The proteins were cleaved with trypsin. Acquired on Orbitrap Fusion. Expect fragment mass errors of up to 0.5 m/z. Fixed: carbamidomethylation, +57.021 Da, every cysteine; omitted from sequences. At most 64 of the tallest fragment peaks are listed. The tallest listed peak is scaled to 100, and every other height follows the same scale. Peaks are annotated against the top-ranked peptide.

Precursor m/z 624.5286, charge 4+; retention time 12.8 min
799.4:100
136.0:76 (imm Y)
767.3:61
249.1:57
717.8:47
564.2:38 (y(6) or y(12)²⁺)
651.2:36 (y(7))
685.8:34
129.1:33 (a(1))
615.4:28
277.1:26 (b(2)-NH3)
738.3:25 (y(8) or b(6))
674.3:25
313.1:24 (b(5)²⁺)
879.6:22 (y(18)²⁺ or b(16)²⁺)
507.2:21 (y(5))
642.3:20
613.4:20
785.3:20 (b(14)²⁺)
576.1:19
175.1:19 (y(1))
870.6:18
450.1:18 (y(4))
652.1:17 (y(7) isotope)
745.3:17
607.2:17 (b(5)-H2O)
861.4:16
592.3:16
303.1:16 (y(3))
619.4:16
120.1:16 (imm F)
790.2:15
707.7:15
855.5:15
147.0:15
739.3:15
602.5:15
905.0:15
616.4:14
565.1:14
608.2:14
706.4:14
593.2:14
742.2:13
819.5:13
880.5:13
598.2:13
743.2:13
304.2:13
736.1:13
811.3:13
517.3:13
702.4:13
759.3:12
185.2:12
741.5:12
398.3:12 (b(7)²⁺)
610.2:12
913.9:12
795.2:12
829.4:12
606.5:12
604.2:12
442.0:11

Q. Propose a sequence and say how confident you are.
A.
  RHDESLGSYADHNSSTSSGGFAGR (confidence 99%)

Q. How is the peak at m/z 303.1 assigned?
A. For m/z 303.1, the assignment is y(3): the last 3 residues (AGR), charge 1+.